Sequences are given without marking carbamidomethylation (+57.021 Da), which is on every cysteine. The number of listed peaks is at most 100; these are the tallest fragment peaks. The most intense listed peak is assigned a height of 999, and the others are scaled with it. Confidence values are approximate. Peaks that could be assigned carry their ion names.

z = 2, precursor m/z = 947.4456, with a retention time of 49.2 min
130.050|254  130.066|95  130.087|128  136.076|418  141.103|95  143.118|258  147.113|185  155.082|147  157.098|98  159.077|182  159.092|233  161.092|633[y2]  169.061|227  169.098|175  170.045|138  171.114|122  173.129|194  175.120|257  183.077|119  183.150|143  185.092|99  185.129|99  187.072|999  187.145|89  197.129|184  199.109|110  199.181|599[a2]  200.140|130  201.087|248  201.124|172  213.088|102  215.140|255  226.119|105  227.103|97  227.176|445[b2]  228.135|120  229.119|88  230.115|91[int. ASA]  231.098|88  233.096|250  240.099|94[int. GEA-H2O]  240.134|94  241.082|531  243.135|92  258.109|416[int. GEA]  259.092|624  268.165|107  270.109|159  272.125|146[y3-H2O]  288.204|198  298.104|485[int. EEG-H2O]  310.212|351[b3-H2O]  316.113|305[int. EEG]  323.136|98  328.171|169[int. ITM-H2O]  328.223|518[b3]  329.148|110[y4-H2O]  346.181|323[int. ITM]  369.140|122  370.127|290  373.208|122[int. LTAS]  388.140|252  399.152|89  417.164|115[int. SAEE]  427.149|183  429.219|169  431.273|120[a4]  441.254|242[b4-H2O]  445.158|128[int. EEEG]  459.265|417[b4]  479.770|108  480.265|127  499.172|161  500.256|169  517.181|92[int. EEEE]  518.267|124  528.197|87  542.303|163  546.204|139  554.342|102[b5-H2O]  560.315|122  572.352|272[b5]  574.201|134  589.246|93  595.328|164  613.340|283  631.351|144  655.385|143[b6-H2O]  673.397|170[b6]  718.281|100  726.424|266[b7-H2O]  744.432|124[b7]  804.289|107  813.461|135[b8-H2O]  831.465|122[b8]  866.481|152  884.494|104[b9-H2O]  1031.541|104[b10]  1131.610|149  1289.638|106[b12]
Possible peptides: {"LITMLTASAEEEEEGEAA": "very strong, 99%"}
Modifications: none; Monoisotopic mass: 1892.8561 Da; Intensity explained: 38%; Cleavages seen: 10 of 17; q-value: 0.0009; Source protein: Myosin regulatory light chain (A0A9E7YWL6); Precursor neutral mass: 1892.877 Da; Residues whose order the peaks leave open: A9-E10, E13-E16

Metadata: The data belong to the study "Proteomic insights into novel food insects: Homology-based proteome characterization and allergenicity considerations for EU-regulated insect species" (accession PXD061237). enzyme=trypsin. The instrument was Q Exactive HF.